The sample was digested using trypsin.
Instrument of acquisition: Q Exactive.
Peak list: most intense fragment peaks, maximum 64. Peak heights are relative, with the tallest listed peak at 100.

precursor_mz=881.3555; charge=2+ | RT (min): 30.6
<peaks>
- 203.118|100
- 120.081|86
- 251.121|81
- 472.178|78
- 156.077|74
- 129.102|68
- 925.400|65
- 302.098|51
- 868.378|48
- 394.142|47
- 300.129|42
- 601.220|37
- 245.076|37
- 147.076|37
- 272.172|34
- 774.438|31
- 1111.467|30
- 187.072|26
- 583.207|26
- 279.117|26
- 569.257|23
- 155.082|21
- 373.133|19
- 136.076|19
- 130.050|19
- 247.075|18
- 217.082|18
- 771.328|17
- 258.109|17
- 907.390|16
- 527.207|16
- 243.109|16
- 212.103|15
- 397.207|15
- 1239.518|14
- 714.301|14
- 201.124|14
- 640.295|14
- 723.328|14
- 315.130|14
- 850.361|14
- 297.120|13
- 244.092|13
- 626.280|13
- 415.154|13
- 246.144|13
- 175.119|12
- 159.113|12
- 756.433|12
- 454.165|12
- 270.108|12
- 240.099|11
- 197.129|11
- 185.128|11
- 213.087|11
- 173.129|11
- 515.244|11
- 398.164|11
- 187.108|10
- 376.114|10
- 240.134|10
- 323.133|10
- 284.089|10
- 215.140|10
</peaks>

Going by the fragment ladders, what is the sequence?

The precursor's neutral mass is 1760.696 Da, given m/z 881.3555 and charge 2+.

y ladder (C-terminus first), start = water + proton (19.018):
y1 156.077: +137.059 = H
y2 243.109: +87.032 = S
y3 300.129: +57.020 = G
y4 415.154: +115.025 = D
y5 472.178: +57.024 = G
y6 601.220: +129.042 = E
y7 714.301: +113.081 = L/I
y8 771.328: +57.027 = G
y9 868.378: +97.050 = P
y10 925.400: +57.022 = G
y? 1111.467: +186.067 = a gap that could be W, or A + D, or E + G
y? 1239.518: +128.051 = a gap that could be Q, or A + G
MH+ minus the last y ion: 522.19 = an open gap

b series, N-terminal residue first, counted from a proton (1.007):
b2 279.117: +278.110 = a gap that could be D + Y, or F + M
b3 394.142: +115.025 = D

b 394.142 plus y 1239.518 differs from the neutral mass plus two protons by 129.05 = E

Reading, N- to C-terminus: <gap 278.110>DE<gap 128.051><gap 186.067>GPGLEGDGSH (unresolved stretches are given as masses). L stands for leucine or isoleucine, which have the same mass.

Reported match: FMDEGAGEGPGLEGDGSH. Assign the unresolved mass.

The gap of 278.110 is FM, calculated 278.109.
The gap of 128.051 is GA, calculated 128.059.
The gap of 186.067 is GE, calculated 186.064.
The peptide's calculated mass is 1760.695 Da.

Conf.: firm
Annotated peaks: 120.081 is immonium F, 155.082 is internal GP, 156.077 is y1, 187.072 is internal EG, 212.103 is internal GPG, 217.082 is internal DE-28, 240.099 is internal EGA-18, 243.109 is y2, 244.092 is internal GEG, 245.076 is internal DE, 247.075 is internal MD, 251.121 is a2, 258.109 is internal EGA, 279.117 is b2, 284.089 is internal DEG-18, 300.129 is y3, 302.098 is internal DEG, 315.130 is internal EGAG, 373.133 is internal DEGA, 376.114 is internal MDE, 394.142 is b3, 397.207 is internal PGLE, 415.154 is y4, 454.165 is y5-18, 472.178 is y5, 569.257 is internal PGLEGD, 583.207 is y6-18, 601.220 is y6, 714.301 is y7, 771.328 is y8, 850.361 is y9-18, 868.378 is y9, 907.390 is y10-18, 925.400 is y10, 1111.467 is y12, 1239.518 is y14